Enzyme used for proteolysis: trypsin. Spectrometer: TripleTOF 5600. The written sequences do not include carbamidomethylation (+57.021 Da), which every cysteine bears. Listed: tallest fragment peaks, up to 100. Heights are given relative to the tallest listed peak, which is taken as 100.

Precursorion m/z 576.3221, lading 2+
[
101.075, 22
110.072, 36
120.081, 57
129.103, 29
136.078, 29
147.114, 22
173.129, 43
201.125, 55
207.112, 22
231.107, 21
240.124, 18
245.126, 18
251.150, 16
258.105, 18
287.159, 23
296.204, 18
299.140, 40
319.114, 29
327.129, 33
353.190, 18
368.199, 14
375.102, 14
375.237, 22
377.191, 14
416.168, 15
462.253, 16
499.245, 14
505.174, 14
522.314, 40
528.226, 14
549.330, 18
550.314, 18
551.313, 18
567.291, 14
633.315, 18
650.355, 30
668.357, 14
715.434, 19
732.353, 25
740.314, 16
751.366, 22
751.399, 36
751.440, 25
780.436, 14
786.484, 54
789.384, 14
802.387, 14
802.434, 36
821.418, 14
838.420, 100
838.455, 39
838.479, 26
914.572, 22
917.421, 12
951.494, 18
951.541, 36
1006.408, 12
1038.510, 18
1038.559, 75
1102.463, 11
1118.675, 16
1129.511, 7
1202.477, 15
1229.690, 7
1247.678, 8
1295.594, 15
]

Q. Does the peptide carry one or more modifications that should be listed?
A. No modification to report.

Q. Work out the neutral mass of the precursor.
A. It is 1150.630 Da, since (m/z − 1.00728) × 2 gives that value.

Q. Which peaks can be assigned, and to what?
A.
- 375.24: y3
- 522.31: y4
- 650.36: y5
- 751.40: y6
- 838.46: y7
- 951.54: y8
- 1038.56: y9
- 201.13: b2
- 245.13: y2-NH3
- 821.42: y7-NH3
- 296.20: b3-H2O
- 173.13: a2
- 120.08: imm(F)

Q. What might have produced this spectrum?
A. LSISTQFLSR [almost certain]